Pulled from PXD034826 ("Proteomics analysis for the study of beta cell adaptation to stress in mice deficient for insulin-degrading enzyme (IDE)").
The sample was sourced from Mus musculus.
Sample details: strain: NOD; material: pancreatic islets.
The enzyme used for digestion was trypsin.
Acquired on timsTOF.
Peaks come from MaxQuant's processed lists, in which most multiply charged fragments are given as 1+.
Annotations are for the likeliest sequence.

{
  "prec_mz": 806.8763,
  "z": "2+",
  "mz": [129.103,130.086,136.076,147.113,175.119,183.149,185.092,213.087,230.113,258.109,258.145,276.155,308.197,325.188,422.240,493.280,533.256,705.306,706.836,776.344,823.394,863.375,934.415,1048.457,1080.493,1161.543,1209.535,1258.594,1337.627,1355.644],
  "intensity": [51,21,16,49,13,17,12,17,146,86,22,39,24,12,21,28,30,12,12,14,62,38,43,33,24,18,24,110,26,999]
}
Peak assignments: y1 = 147.113, y2 = 276.155, y4 = 533.256, y6 = 705.306, y7 = 776.344, y8 = 863.375, y9 = 934.415, y10 = 1048.457, y11 = 1161.543, y12 = 1258.594, y13 = 1355.644, b2 = 258.109, b11 = 1080.493, y1-H2O = 129.103, y1-NH3 = 130.086, y2-H2O = 258.145, y13-H2O = 1337.627, a2 = 230.113, internal-PPL = 308.197, internal-PLN = 325.188, internal-PPLN = 422.240, internal-PPLNA = 493.280
Best hit: [+57.0215]-AEPPLNASAGDQEEK, probability 65%; or AE[+57.0215]PPLNASAGDQEEK, probability 5%
The site of the modification is ambiguous.
Precursor neutral mass: 1611.738 Da